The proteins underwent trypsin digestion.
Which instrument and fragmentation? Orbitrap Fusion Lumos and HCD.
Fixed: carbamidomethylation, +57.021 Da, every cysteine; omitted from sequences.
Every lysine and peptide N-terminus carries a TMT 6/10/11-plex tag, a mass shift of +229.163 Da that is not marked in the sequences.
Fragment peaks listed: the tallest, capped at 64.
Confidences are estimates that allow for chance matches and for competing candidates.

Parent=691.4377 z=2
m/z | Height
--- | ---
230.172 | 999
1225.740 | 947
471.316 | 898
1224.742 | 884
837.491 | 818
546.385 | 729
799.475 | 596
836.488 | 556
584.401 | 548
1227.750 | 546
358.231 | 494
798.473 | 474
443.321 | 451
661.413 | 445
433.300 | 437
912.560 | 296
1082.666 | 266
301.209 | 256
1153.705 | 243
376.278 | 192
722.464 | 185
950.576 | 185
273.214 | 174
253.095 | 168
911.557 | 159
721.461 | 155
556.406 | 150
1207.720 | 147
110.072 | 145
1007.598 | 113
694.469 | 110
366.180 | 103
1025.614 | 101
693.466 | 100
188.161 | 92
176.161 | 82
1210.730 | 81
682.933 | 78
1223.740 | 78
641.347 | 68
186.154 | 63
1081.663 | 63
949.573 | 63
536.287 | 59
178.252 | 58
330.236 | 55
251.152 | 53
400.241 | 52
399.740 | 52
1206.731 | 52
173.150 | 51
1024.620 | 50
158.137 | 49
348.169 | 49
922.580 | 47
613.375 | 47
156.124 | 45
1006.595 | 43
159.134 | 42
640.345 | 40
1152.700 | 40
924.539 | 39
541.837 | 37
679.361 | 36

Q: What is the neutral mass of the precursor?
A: By the relation M = (m/z − 1.00728) × 2, M is 1380.861 Da.

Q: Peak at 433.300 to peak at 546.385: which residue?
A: Observed 113.085, residue mass 113.084, matched to leucine or isoleucine (L/I).

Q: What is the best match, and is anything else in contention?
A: AGLLHDLGK
ID confidence: good, 90%
Next best: AGLLHDIGK (speculative, 5%)
Leucine and isoleucine cannot be told apart here.

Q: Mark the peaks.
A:
376.278: y1
433.300: y2
546.385: y3
661.413: y4
798.473: y5
399.740: y5²⁺
911.557: y6
1081.663: y8
301.209: b1
358.231: b2
471.316: b3
584.401: b4
721.461: b5
836.488: b6
949.573: b7
1006.595: b8
273.214: a1
330.236: a2
443.321: a3
556.406: a4
693.466: a5
251.152: internal-LH
253.095: internal-HD
366.180: internal-LHD
110.072: immonium H
230.172: intact tag
400.241: y5²⁺+i